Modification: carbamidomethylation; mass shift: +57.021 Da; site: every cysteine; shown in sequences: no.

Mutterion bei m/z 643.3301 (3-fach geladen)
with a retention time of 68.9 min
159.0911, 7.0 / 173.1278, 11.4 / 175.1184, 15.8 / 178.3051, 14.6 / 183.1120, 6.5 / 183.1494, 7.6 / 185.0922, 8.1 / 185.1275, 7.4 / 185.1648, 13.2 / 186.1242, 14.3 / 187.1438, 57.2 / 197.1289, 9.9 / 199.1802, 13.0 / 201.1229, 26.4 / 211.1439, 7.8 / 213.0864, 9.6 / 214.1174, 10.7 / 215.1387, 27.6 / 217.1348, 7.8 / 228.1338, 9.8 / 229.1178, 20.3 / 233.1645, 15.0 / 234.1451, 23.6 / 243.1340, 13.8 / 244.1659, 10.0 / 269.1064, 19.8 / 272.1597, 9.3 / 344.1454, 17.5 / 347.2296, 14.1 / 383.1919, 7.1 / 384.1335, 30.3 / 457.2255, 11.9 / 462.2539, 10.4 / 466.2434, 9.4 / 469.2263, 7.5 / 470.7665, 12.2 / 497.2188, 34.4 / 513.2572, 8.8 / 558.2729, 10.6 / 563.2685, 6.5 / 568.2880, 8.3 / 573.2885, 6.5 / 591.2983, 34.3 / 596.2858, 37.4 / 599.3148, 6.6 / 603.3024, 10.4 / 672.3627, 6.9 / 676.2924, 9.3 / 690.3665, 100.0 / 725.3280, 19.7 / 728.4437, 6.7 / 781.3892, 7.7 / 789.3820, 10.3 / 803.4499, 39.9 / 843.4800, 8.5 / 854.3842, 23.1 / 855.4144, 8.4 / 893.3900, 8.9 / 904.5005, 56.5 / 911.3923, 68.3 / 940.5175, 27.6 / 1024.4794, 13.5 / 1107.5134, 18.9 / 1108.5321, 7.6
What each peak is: y2 234.1451; y3 347.2296; y4 462.2539; y5 591.2983; y6 690.3665; y7 803.4499; y8 904.5005; b2 269.1064; b3 384.1335; b4 497.2188; b5 596.2858; b6 725.3280; b8 911.3923; b9 1024.4794; b10²⁺ 563.2685; y5-H2O 573.2885; y6-H2O 672.3627; b8-H2O 893.3900; b10-H2O 1107.5134; a4 469.2263; a5 568.2880; internal-IS-CO 173.1278; internal-IS-H2O 183.1120; internal-IT-CO 187.1438; internal-IT-H2O 197.1289; internal-IS 201.1229; internal-IT 215.1387; internal-DI 229.1178; internal-GIT 272.1597; internal-VED 344.1454; internal-DIVE 457.2255
Best candidate: MHDIVEEGITIVEDISK (99%)
Chemical formula: C83H138N20O30S | Monoisotopic mass: 1926.9608 Da | Precursor error: +4.0 ppm | Share of listed intensity explained: 68% | Cleavages seen: 13 of 16 | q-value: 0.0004 | Residues whose order the peaks leave open: M1-H2, E7-G8, S16-K17

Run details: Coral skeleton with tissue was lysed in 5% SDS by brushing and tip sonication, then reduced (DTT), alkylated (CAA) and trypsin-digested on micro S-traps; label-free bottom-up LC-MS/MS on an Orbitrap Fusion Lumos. Conditions of this sample: organism: Dichocoenia stokesii; material: coral nubbin (tissue with skeleton). Cleaved with trypsin. Data were collected on Orbitrap Fusion Lumos.